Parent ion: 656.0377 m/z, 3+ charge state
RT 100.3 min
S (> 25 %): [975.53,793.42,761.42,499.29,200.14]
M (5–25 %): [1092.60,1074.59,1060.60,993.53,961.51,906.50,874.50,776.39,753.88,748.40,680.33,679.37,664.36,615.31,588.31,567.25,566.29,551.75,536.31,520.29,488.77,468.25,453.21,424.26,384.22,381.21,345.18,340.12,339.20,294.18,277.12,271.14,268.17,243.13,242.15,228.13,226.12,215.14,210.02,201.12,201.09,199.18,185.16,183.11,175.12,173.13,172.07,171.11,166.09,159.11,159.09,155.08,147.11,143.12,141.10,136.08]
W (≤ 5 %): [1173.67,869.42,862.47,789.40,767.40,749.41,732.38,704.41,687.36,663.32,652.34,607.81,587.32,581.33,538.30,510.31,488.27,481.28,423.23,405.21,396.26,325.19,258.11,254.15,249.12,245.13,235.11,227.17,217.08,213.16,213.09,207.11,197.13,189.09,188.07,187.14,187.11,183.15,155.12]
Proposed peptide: NIDSHLLLSVLPQLEFK
P(correct): 99%
Modifications: none | Intensity explained: 61% | Precursor neutral mass: 1965.091 Da
Fragment ions: 147.11 = y1+, 159.11 = int(SV-CO), 173.13 = int(LS-CO), 183.11 = int(LS-H2O), 185.16 = int(VL-CO), 187.11 = int(SV), 199.18 = int(LL-CO), 200.14 = a2+, 201.12 = int(LS), 213.16 = int(VL), 215.14 = int(LE-CO), 226.12 = int(PQ), 227.17 = int(LL), 228.13 = b2+, 242.15 = int(QL), 243.13 = int(LE), 249.12 = int(EF-CO), 277.12 = int(EF), 294.18 = y2+, 339.20 = int(LPQ), 340.12 = int(DSH), 381.21 = y6++, 405.21 = y3-H2O+, 423.23 = y3+, 453.21 = int(IDSH), 468.25 = int(PQLE), 488.27 = b9-H2O++, 536.31 = y4+, 567.25 = b5+, 652.34 = a6+, 663.32 = b6-NH3+, 664.36 = y5+, 680.33 = b6+, 761.42 = y6+, 776.39 = b7-NH3+, 793.42 = b7+, 874.50 = y7+, 906.50 = b8+, 975.53 = b9-H2O+, 993.53 = b9+, 1060.60 = y9+, 1074.59 = b10-H2O+, 1092.60 = b10+, 1173.67 = y10+

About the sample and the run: Sample species: Homo sapiens. Sample conditions: material: lung tissue; clinical group: adjacent non-malignant lung tissue; method: nanoLC-MS/MS, Q Exactive Plus, data-dependent, label-free. Fragmentation type: HCD.